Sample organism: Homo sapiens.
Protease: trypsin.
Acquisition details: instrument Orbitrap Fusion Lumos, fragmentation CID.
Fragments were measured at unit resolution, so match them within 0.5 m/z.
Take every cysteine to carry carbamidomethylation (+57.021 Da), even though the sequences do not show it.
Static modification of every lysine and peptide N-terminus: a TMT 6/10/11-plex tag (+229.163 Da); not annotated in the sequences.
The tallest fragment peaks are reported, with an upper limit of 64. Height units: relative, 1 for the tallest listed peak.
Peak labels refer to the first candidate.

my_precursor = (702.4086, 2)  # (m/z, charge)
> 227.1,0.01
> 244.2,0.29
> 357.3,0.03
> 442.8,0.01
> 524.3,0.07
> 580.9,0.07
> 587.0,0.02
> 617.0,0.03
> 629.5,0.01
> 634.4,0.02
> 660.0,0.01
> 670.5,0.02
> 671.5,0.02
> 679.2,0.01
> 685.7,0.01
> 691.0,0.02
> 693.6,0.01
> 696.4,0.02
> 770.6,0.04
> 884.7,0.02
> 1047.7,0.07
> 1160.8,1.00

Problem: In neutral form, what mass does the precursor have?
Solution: It comes to 1402.803 Da, via (m/z − 1.00728) × 2.

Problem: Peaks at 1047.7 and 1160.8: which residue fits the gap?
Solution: The difference is 113.1, which corresponds to leucine or isoleucine (L/I), residue mass 113.1.

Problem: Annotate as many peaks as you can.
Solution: 244.2 -> y2+; 357.3 -> y3+; 634.4 -> y5+; 770.6 -> b5+; 884.7 -> b6+; 1047.7 -> b7+; 1160.8 -> b8+; 227.1 -> y2-NH3+

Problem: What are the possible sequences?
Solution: TNLIVNYLPQ, 0.99